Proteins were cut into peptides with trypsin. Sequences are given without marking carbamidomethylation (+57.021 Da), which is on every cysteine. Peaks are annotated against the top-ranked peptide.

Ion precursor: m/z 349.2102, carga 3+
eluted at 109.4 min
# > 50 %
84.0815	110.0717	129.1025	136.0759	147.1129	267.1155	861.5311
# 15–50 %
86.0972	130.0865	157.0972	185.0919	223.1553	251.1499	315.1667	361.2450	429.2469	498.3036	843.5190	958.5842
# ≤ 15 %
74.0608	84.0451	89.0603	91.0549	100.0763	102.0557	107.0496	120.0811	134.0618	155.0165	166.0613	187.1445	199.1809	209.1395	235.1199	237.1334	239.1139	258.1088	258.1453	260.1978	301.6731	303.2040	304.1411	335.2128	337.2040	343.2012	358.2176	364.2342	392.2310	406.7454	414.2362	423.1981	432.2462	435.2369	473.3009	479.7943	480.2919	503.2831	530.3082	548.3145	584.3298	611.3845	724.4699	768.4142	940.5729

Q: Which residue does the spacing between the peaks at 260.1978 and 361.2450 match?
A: Gap: 101.0472 | Match: threonine (T) | Residue mass: 101.0477

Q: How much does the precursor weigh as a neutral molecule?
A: Neutral mass = 3 × (m/z − 1.00728) = 1044.609 Da.

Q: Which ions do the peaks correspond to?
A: 74.0608 -> y1^2 | 84.0815 -> K-17 immonium | 86.0972 -> L/I immonium | 110.0717 -> H immonium | 129.1025 -> y1-18 | 130.0865 -> y1-17 | 147.1129 -> y1 | 157.0972 -> a2 | 185.0919 -> b2 | 223.1553 -> internal-HL-28 | 235.1199 -> internal-PH | 239.1139 -> internal-HT | 251.1499 -> internal-HL | 260.1978 -> y2 | 304.1411 -> b3-18 | 343.2012 -> prec-18^3 | 361.2450 -> y3 | 364.2342 -> internal-HLI | 435.2369 -> b4 | 479.7943 -> y8^2 | 480.2919 -> y4-18 | 498.3036 -> y4 | 530.3082 -> b5-18 | 548.3145 -> b5 | 611.3845 -> y5 | 724.4699 -> y6 | 768.4142 -> b7-18 | 843.5190 -> y7-18 | 861.5311 -> y7 | 940.5729 -> y8-18 | 958.5842 -> y8

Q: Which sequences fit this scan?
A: SPHLIHTLK
Probability: 99%

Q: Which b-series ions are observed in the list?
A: b2, b4 and b5.

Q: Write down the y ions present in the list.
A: y1, y2, y3, y4, y5, y6, y7 and y8.

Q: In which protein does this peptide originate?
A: UDP-2,3-diacylglucosamine diphosphatase (DB721_01590, A0A7Z6SSN3, Helicobacter pylori), residues 23 to 31 (not unique: other genes encoding it, 16).

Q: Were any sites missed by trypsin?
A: No site was missed.